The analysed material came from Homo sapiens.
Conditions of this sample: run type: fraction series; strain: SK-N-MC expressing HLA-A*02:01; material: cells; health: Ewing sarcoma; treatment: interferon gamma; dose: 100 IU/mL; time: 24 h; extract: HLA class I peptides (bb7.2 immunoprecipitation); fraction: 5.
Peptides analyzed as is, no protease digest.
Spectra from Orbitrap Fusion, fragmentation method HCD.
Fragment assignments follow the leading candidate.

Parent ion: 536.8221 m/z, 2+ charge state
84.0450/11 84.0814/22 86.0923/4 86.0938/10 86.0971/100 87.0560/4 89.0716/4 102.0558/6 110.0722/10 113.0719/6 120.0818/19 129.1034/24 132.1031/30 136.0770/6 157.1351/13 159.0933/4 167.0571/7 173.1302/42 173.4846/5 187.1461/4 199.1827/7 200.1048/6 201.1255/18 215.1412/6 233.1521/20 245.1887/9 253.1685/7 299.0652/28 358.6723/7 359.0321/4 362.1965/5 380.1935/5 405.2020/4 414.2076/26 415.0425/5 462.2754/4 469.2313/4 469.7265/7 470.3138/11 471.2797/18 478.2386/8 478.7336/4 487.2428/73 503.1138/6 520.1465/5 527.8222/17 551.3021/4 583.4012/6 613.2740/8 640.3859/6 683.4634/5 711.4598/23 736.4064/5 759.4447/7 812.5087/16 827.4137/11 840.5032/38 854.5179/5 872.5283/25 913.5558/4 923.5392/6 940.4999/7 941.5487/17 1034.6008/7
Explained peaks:
ion	m/z
Imm-E-18	84.0450
Imm-L/I	86.0971
Imm-E	102.0558
y1	132.1031
a2	173.1302
b2	201.1255
y2-18	215.1412
y2	233.1521
y3	362.1965
b8-18^2+	462.2754
b4	470.3138
b8^2+	471.2797
parent-18^2+	527.8222
b5	583.4012
a6	683.4634
b6	711.4598
y6	759.4447
a7	812.5087
b7	840.5032
y7-18	854.5179
y7	872.5283
a8	913.5558
b8-18	923.5392
b8	941.5487
Best candidate: SLLRLQETL
ID confidence: confident
Alternatives: none in contention
Modifications: none; Molecular formula: C47H85N13O15; Error: +0.8 ppm; Intensity explained: 52%; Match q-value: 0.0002; From protein: DNA-dependent protein kinase catalytic subunit (PRKDC, P78527); Residues: 11-19; Organism: Homo sapiens; Residues the ladder does not order: S1-L2